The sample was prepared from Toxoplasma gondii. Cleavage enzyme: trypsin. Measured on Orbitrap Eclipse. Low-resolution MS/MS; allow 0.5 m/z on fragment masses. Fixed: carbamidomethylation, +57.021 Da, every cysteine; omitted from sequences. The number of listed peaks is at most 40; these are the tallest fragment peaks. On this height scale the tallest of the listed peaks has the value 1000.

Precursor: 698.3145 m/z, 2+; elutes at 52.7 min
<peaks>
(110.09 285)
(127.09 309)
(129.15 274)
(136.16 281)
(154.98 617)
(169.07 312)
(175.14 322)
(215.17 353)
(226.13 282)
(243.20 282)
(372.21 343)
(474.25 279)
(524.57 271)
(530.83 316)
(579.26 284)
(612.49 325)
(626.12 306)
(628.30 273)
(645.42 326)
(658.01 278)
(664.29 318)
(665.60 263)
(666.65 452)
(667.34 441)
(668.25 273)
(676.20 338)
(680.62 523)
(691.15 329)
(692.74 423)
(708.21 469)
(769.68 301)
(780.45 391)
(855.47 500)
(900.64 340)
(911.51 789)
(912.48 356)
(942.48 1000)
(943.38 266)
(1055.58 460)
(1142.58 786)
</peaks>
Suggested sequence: GPVSLSFEDECR
Certainty: high
Modifications: only the fixed ones | Theoretical neutral mass: 1394.6136 Da | Backbone bonds with an ion: 7 of 11 | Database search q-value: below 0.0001 | Protein match: Cysteine repeat modular protein B (TGRH88_015880, A0A7J6KC99) | Position in protein: 3851-3862 | Organism: Toxoplasma gondii
Interpreted peaks: 127.09 a2, 175.14 y1, 226.13 a3, 579.26 y4, 708.21 y5, 855.47 y6, 942.48 y7, 943.38 y7 isotope, 1055.58 y8, 1142.58 y9